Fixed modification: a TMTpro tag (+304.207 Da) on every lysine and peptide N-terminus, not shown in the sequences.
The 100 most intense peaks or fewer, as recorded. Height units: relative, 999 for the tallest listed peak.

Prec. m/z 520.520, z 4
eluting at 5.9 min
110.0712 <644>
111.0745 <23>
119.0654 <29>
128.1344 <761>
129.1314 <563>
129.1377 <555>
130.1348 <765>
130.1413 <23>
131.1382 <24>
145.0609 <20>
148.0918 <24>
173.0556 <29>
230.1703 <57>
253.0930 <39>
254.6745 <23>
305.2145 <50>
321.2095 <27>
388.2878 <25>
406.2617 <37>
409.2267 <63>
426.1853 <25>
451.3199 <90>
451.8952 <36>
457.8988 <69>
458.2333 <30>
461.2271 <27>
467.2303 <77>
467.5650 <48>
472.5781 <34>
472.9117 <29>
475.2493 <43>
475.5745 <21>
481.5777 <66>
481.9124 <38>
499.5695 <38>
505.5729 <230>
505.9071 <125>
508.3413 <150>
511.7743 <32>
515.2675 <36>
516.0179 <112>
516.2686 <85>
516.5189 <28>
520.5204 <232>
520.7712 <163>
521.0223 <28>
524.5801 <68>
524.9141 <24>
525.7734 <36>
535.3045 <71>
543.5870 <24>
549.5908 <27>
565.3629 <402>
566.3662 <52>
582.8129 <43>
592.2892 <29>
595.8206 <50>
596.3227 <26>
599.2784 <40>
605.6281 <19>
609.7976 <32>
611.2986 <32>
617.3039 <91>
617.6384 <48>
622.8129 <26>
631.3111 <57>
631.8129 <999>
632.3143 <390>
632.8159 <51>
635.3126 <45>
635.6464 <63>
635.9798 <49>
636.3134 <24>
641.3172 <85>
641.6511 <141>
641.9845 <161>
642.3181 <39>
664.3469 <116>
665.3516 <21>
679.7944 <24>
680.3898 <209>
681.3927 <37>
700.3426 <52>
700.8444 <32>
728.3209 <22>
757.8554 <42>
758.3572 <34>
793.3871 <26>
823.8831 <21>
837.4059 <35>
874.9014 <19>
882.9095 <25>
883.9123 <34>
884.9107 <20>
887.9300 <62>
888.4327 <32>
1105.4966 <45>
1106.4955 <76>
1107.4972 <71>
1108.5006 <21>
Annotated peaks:
* 451.3199 = y1
* 508.3413 = y2
* 254.6745 = y2(2+)
* 565.3629 = y3
* 680.3898 = y4
* 409.2267 = y5(2+)
* 515.2675 = y7(2+)
* 472.5781 = y10(3+)
* 837.4059 = y12(2+)
* 406.2617 = b1
* 535.3045 = b2
* 664.3469 = b3
* 793.3871 = b4
* 475.2493 = b5(2+)
* 525.7734 = b6(2+)
* 631.8129 = b8(2+)
* 700.3426 = b9(2+)
* 467.2303 = b9(3+)
* 757.8554 = b10(2+)
* 505.5729 = b10(3+)
* 524.5801 = b11(3+)
* 543.5870 = b12(3+)
* 622.8129 = b8-H2O(2+)
* 516.0179 = precursor-H2O(4+)
* 516.2686 = precursor-NH3(4+)
* 520.5204 = precursor(4+)
* 145.0609 = DG-CO internal
* 173.0556 = DG internal
* 253.0930 = N[+0.9840]H internal
* 110.0712 = Imm-H
* 305.2145 = intact tag
* 128.1344 = reporter
* 129.1314 = reporter
* 129.1377 = reporter
* 130.1348 = reporter
* 130.1413 = reporter
* 131.1382 = reporter
* 111.0745 = Imm-H 13C
* 467.5650 = b9(3+) 13C
* 472.9117 = y10(3+) 13C
* 505.9071 = b10(3+) 13C
* 516.5189 = precursor-NH3(4+) 13C
* 520.7712 = precursor(4+) 13C
* 521.0223 = precursor(4+) 13C2
* 524.9141 = b11(3+) 13C
* 566.3662 = y3 13C
* 632.3143 = b8(2+) 13C
* 632.8159 = b8(2+) 13C2
* 665.3516 = b3 13C
* 681.3927 = y4 13C
* 700.8444 = b9(2+) 13C
* 758.3572 = b10(2+) 13C
Ranked matches:
#1 TEEERTPN[+0.9840]HDGGK (confidence 95%)
Elemental formula: C74[13C]14H141N21[15N]4O32 | Calculated mass: 2078.0526 Da | Backbone bonds with an ion: 11 of 12 | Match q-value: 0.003 | Taxon: Mus musculus

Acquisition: The origin of the sample is Mus musculus. Proteolysis was carried out with trypsin. The data were collected using HCD fragmentation.